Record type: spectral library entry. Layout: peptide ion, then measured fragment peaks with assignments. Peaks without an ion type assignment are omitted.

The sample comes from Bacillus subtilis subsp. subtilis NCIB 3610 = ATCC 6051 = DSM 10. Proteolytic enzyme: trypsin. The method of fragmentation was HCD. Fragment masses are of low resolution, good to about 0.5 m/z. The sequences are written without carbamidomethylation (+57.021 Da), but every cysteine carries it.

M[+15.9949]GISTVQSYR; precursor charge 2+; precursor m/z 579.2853
205.2: 253 (b(2))
290.1: 138 (a(3))
318.2: 396 (b(3))
338.1: 58 (y(2))
387.2: 53 (b(4)-H2O)
405.0: 87 (b(4))
408.1: 42 (y(3)-NH3)
425.1: 120 (y(3))
536.2: 70 (y(4)-NH3)
553.2: 173 (y(4))
554.1: 46 (y(4) iso1)
652.3: 166 (y(5))
715.2: 66 (b(7)-H2O)
753.3: 250 (y(6))
754.2: 53 (y(6) iso1)
840.3: 999 (y(7))
841.4: 251 (y(7) iso1)
953.4: 85 (y(8))
954.5: 54 (y(8) iso1)
1010.3: 110 (y(9))
1011.5: 64 (y(9) iso1)
Est. probability: 0.99

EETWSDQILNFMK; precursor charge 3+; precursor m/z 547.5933
213.1: 77 (y(3)++)
231.1: 89 (a(2))
241.1: 103 (b(2)-H2O)
259.1: 82 (b(2))
260.1: 159 (y(2)-H2O)
278.1: 167 (y(2))
326.8: 85 (y(5)++)
342.1: 153 (b(3)-H2O)
360.2: 86 (b(3))
375.1: 216 (b(6)++)
425.1: 200 (y(3))
426.2: 61 (y(3) iso1)
528.1: 187 (b(4)-H2O)
539.2: 492 (y(4))
540.2: 119 (y(4) iso1)
633.3: 52 (b(5))
652.2: 999 (y(5))
653.3: 243 (y(5) iso1)
765.4: 378 (y(6))
766.4: 107 (y(6) iso1)
858.3: 73 (b(7)-H2O)
876.3: 159 (b(7))
893.4: 49 (y(7))
Est. probability: 0.99

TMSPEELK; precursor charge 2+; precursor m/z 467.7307
205.1: 718 (a(2))
233.1: 268 (b(2))
243.1: 77 (y(2)-NH3)
260.2: 160 (y(2))
302.2: 52 (b(3)-H2O)
308.3: 114 (y(5)++)
320.2: 73 (b(3))
351.7: 57 (y(6)++)
371.2: 132 (y(3)-H2O)
389.2: 168 (y(3))
528.2: 72 (b(5)-H2O)
615.3: 401 (y(5))
616.3: 68 (y(5) iso1)
684.3: 121 (y(6)-H2O)
702.3: 999 (y(6))
703.3: 211 (y(6) iso1)
833.3: 110 (y(7))
Est. probability: 0.99

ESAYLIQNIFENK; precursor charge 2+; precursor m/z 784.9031
217.2: 136 (b(2))
243.1: 249 (y(2)-H2O)
261.1: 525 (y(2))
270.1: 556 (b(3)-H2O)
288.1: 588 (b(3))
390.2: 328 (y(3))
391.2: 96 (y(3) iso1)
433.2: 599 (b(4)-H2O)
451.2: 227 (b(4))
536.2: 201 (a(5))
537.2: 769 (y(4))
538.2: 155 (y(4) iso1)
564.2: 192 (b(5))
650.2: 211 (y(5))
764.3: 469 (y(6))
892.4: 776 (y(7))
893.5: 226 (y(7) iso1)
1005.5: 999 (y(8))
1006.6: 337 (y(8) iso1)
1118.6: 619 (y(9))
1119.6: 206 (y(9) iso1)
Est. probability: 0.99

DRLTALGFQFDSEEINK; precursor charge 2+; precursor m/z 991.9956
243.1: 154 (y(2)-H2O)
244.1: 436 (a(2))
261.1: 999 (y(2))
357.1: 170 (a(3) or y(3)-NH3)
374.2: 362 (y(3))
385.2: 130 (b(3))
486.3: 254 (b(4))
503.2: 165 (y(4))
557.2: 247 (b(5))
642.3: 179 (a(6))
670.3: 341 (b(6))
709.4: 157 (b(7)-H2O)
719.3: 295 (y(6))
720.2: 120 (y(6) iso1)
727.5: 230 (b(7))
874.3: 126 (b(8))
984.0: 416 (prec-NH3++)
1002.5: 224 (b(9))
Est. probability: 0.99